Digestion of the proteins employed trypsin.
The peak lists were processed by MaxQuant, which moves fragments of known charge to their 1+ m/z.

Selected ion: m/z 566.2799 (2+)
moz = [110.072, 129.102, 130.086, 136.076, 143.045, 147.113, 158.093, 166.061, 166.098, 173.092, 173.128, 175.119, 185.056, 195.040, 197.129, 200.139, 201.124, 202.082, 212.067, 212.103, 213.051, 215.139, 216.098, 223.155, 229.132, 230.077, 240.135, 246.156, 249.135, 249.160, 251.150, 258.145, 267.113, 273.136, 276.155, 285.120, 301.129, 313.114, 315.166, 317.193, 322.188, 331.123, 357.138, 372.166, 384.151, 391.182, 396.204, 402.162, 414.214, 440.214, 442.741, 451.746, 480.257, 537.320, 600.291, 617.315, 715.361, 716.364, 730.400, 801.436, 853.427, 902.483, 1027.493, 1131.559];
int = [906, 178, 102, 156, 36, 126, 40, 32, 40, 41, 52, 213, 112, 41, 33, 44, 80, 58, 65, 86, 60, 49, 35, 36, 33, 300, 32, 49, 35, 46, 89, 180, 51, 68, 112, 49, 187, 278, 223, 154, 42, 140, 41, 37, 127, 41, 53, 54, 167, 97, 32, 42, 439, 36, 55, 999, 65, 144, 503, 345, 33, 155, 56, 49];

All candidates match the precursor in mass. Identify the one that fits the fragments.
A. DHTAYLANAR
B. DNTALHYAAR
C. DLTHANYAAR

Pick B, DNTALHYAAR. Totals of matched b and y ions: 2 for A, 12 for B and 4 for C.

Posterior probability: 99%
Labelled peaks: 175.119 -> y1, 246.156 -> y2, 317.193 -> y3, 480.257 -> y4, 617.315 -> y5, 730.400 -> y6, 801.436 -> y7, 902.483 -> y8, 451.746 -> y8++, 230.077 -> b2, 331.123 -> b3, 402.162 -> b4, 158.093 -> y1-NH3, 229.132 -> y2-NH3, 600.291 -> y5-NH3, 442.741 -> y8-H2O++, 212.067 -> b2-H2O, 213.051 -> b2-NH3, 313.114 -> b3-H2O, 384.151 -> b4-H2O, 202.082 -> a2, 1131.559 -> precursor, 173.092 -> TA internal, 216.098 -> NT internal, 223.155 -> LH-CO internal, 251.150 -> LH internal, 273.136 -> HY-CO internal, 301.129 -> HY internal, 322.188 -> ALH internal, 372.166 -> HYA internal, 414.214 -> LHY internal, 110.072 -> imm H, 136.076 -> imm Y